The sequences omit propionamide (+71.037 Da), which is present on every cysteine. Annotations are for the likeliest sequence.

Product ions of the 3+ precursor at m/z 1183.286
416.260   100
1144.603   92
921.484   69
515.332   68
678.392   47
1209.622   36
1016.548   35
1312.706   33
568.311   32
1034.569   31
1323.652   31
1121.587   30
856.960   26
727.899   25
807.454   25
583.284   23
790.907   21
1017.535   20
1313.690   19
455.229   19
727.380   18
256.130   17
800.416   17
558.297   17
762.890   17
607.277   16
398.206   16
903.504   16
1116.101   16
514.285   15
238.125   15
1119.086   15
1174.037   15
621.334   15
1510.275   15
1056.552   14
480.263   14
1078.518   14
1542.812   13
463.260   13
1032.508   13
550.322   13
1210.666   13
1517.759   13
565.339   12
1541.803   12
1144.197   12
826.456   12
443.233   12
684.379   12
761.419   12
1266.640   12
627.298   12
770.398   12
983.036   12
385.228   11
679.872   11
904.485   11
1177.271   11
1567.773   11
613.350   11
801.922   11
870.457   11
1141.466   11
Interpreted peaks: 256.130 [internal PAS], 398.206 [internal PASAA], 416.260 [y3], 443.233 [b9-H2O(2+)], 515.332 [y4], 565.339 [b5], 621.334 [b12(2+)], 678.392 [y5], 727.380 [b15-NH3(2+)], 762.890 [b16-NH3(2+)], 790.907 [b17-H2O(2+)], 921.484 [y7], 983.036 [b21-H2O(2+)], 1016.548 [b10], 1017.535 [y8-NH3], 1034.569 [y8], 1056.552 [b22(2+)], 1121.587 [y9], 1144.603 [b11], 1177.271 [p-H2O(3+)], 1266.640 [y24(2+)], 1312.706 [b13], 1323.652 [y11], 1541.803 [b16], 1542.812 [b16 M+1]
Putative peptide: (+42.01)-AQPILGHGSLQPASAAGLASLELDSSLDQYVQIR
Match confidence: fairly confident
Modified residues: acetylation on the N-terminus; Molecular formula: C155H251N43O52; Calculated mass: 3546.8318 Da; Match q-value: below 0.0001; Source protein: Ras-related protein Rab-33A (RAB33A, Q14088); Protein positions: 2-35; Protein's organism: Homo sapiens; Measured neutral mass: 3546.836 Da

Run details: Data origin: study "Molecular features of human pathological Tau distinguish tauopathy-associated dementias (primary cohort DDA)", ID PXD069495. Origin (species): Homo sapiens. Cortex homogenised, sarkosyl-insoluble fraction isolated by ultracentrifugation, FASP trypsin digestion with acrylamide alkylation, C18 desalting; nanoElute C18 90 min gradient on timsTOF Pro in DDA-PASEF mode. Sample details: material: cerebral cortex; clinical group: chronic traumatic encephalopathy; extract: sarkosyl-insoluble fraction. The enzyme used for digestion was trypsin. The measurements were made on timsTOF Pro.